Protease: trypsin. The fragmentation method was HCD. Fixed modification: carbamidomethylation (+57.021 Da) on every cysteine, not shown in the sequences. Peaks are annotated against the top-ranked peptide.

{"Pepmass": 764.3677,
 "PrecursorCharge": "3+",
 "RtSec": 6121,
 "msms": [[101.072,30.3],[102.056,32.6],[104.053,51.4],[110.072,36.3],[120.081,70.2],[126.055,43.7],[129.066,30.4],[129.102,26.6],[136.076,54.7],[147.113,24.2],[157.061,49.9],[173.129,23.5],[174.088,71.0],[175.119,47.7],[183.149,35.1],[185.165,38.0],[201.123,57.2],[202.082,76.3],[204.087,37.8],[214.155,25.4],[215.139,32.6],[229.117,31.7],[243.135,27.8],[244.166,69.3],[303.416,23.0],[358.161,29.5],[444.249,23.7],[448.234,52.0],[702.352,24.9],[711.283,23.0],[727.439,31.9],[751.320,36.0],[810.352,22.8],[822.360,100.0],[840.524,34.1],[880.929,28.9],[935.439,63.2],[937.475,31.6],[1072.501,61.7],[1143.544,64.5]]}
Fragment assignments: 175.119 y1+, 448.234 y4+, 751.320 y7+, 822.360 y8+, 935.439 y9+, 1072.501 y10+, 1143.544 y11+, 702.352 y13++, 880.929 y16++, 937.475 y17++, 202.082 b2+, 174.088 a2+, 101.072 int. AG-CO, 129.066 int. AG, 201.123 int. DL-CO, 215.139 int. LE-CO, 229.117 int. DL, 243.135 int. LE, 358.161 int. DLE, 102.056 imm E, 104.053 imm M, 110.072 imm H, 120.081 imm F
Match: NSTDLEDIFIAHIAGMDAMAR
Est. probability: 99%
Modifications: none
Molecular formula: C97H155N27O33S2
Explained intensity: 65%
Bond coverage: 11 of 20
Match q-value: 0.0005